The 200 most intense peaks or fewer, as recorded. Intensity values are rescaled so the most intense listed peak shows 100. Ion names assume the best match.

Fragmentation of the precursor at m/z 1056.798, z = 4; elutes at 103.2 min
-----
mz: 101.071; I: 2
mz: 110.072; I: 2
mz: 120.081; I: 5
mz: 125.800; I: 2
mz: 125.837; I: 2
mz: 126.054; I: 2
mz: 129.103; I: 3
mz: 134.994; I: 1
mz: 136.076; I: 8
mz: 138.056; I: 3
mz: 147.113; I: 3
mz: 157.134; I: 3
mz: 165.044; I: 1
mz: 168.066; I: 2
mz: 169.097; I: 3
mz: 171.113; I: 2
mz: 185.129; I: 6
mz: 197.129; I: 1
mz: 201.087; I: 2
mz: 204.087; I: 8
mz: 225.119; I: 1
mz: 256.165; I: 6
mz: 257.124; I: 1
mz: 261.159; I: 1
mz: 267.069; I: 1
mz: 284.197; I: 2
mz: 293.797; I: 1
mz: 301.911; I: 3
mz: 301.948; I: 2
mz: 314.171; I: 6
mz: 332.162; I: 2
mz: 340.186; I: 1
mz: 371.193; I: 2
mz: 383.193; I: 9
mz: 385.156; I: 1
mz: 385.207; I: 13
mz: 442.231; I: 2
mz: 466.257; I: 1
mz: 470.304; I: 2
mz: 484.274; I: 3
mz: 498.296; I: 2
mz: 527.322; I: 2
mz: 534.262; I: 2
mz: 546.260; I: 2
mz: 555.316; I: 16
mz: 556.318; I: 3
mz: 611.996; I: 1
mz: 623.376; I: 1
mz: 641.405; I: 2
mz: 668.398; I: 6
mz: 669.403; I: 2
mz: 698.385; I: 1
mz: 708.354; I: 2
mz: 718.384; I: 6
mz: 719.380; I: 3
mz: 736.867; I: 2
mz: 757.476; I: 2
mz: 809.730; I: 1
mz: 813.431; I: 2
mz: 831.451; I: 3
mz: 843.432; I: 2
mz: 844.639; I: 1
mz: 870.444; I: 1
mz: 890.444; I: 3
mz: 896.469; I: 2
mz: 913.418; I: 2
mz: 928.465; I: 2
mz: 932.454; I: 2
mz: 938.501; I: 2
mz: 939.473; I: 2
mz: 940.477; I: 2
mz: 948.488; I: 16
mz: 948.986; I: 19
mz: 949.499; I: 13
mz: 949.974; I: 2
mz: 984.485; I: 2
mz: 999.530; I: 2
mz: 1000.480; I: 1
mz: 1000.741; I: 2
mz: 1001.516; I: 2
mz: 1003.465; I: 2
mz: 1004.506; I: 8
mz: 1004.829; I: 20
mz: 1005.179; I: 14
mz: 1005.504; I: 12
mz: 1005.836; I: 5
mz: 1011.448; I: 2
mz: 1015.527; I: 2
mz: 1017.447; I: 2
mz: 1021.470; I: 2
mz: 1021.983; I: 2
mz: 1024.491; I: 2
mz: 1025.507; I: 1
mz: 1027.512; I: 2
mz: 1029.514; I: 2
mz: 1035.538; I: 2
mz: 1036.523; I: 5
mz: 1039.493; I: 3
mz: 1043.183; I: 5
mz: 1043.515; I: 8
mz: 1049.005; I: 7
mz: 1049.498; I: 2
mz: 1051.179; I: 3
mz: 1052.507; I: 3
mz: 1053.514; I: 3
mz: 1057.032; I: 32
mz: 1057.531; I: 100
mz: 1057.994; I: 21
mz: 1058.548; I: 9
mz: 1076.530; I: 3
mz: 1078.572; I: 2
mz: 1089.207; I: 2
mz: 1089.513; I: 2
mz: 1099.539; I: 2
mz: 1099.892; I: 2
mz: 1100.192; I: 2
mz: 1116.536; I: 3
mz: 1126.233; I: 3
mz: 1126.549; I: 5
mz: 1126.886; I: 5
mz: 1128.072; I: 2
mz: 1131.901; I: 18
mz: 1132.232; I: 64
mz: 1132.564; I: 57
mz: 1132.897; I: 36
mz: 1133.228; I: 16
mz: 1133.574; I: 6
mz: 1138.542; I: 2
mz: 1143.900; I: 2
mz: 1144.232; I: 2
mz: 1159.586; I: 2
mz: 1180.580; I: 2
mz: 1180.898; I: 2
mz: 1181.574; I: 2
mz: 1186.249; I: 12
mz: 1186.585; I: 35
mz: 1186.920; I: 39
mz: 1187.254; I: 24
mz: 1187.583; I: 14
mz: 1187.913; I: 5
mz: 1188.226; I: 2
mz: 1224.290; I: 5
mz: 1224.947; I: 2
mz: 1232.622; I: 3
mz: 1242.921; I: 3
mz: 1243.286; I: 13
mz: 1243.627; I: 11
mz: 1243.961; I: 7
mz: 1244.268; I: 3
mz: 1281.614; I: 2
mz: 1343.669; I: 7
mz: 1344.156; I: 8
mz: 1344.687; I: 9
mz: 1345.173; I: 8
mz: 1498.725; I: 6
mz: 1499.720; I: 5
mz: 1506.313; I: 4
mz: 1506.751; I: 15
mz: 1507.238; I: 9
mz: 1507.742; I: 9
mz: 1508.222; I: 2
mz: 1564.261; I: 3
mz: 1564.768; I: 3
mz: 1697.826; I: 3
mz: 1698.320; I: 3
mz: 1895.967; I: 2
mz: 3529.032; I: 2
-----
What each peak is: 147.113 = y1 +K; 757.476 = y7; 708.354 = y12^2+; 736.867 = y13^2+ +G; 1895.967 = y17; 948.488 = y17^2+; 1128.072 = y20^2+ +IMD; 1343.669 = y24^2+; 1004.506 = y27^3+ +PLD; 1099.539 = y30^3+ +AVD; 1131.901 = y31^3+ +P; 1186.249 = y32^3+ +Y; 185.129 = b2 +AI; 256.165 = b3 +A; 385.207 = b4 +E; 498.296 = b5 +L; 555.316 = b6 +G; 668.398 = b7 +I; 831.451 = b8 +Y; 129.103 = y1-H2O; 939.473 = y17-H2O^2+; 157.134 = a2; 527.322 = a6; 284.197 = internal LGI; 314.171 = internal IAE; 332.162 = internal YPA; 371.193 = internal AELG; 383.193 = internal PAVD; 101.071 = immonium Q; 110.072 = immonium H; 136.076 = immonium Y; 556.318 = b6 isotope; 669.403 = b7 isotope; 948.986 = y17^2+ isotope; 1132.232 = y31^3+ isotope; 1132.564 = y31^3+ 2nd isotope; 1132.897 = y31^3+ 3rd isotope; 1186.585 = y32^3+ isotope; 1186.920 = y32^3+ 2nd isotope; 1187.254 = y32^3+ 3rd isotope
Leading candidate: AIAELGIYPAVDPLDSTSRIMDPNIVGNEHYDVARGVQK, 90%
PTMs: none
Explained intensity: 42%
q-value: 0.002
From protein: ATP synthase F(1) complex catalytic subunit beta, mitochondrial (Atp5f1b, P56480)
Protein positions: 388-426
Neutral mass: 4223.163 Da
Stretches of unproven order: A1-I2, A10-D12, P13-D15, S16-R19, I20-D22, P23-V26, N28-D32, V33-Q38

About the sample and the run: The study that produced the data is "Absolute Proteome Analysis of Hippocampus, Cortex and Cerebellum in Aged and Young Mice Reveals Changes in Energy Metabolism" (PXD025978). Organism of origin: Mus musculus. Cleavage enzyme: trypsin. Precursors were fragmented using HCD; instrument: Q Exactive HF.